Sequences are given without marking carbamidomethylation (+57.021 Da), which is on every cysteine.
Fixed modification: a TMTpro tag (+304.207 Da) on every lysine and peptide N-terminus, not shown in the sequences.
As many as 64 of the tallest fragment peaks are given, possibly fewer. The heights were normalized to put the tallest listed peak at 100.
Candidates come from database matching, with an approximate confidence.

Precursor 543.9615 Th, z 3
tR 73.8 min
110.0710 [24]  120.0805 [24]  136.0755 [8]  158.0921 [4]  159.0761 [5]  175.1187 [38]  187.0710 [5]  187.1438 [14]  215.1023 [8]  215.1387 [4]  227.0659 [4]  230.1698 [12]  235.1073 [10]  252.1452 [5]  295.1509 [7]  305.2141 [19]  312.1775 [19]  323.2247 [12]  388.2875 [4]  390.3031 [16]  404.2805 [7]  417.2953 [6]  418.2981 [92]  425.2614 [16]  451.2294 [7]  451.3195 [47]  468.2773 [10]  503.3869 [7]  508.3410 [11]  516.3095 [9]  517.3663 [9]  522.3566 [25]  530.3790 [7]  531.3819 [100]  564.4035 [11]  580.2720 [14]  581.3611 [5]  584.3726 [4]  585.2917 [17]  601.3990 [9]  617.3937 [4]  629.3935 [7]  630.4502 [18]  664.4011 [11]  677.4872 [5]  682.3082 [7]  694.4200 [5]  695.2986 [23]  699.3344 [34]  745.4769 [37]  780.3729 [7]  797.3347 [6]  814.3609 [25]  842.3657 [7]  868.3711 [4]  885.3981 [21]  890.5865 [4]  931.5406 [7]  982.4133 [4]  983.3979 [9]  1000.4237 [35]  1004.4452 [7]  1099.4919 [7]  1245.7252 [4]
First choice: LLVDADNCLHR
Est. probability: 0.99
Elemental formula: C63[13C]7H117N19[15N]2O21S
Mass error: -0.2 ppm
Backbone bonds with an ion: 10 of 10
Protein: Constitutive coactivator of PPAR-gamma-like protein 1 (FAM120A, Q6A0A9)
Residues: 46-56
Protein's organism: Mus musculus
Observed mass: 1628.863 Da
Fragment matches:
110.0710 [24] [Imm-H]  120.0805 [24] [unknown]  136.0755 [8] [unknown]  158.0921 [4] [y1-NH3]  159.0761 [5] [int(DA-CO)]  175.1187 [38] [y1]  187.0710 [5] [int(DA)]  187.1438 [14] [unknown]  215.1023 [8] [int(VD)]  215.1387 [4] [unknown]  227.0659 [4] [unknown]  230.1698 [12] [unknown]  235.1073 [10] [unknown]  252.1452 [5] [unknown]  295.1509 [7] [y2-NH3]  305.2141 [19] [whole tag]  312.1775 [19] [y2]  323.2247 [12] [unknown]  388.2875 [4] [unknown]  390.3031 [16] [a1]  404.2805 [7] [unknown]  417.2953 [6] [unknown]  418.2981 [92] [b1]  425.2614 [16] [y3]  451.2294 [7] [unknown]  451.3195 [47] [unknown]  468.2773 [10] [unknown]  503.3869 [7] [a2]  508.3410 [11] [unknown]  516.3095 [9] [unknown]  517.3663 [9] [unknown]  522.3566 [25] [unknown]  530.3790 [7] [unknown]  531.3819 [100] [b2]  564.4035 [11] [unknown]  580.2720 [14] [unknown]  581.3611 [5] [unknown]  584.3726 [4] [unknown]  585.2917 [17] [y4]  601.3990 [9] [unknown]  617.3937 [4] [unknown]  629.3935 [7] [unknown]  630.4502 [18] [b3]  664.4011 [11] [unknown]  677.4872 [5] [unknown]  682.3082 [7] [y5-NH3]  694.4200 [5] [unknown]  695.2986 [23] [unknown]  699.3344 [34] [y5]  745.4769 [37] [b4]  780.3729 [7] [unknown]  797.3347 [6] [y6-NH3]  814.3609 [25] [y6]  842.3657 [7] [unknown]  868.3711 [4] [y7-NH3]  885.3981 [21] [y7]  890.5865 [4] [unknown]  931.5406 [7] [b6]  982.4133 [4] [y8-H2O]  983.3979 [9] [y8-NH3]  1000.4237 [35] [y8]  1004.4452 [7] [unknown]  1099.4919 [7] [y9]  1245.7252 [4] [unknown]

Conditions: Biological source: Mus musculus. Conditions of this sample: material: chondrocytes; extract: total protein (unenriched); fraction: 05. Protein cleavage by trypsin. The data come from Orbitrap Fusion Lumos.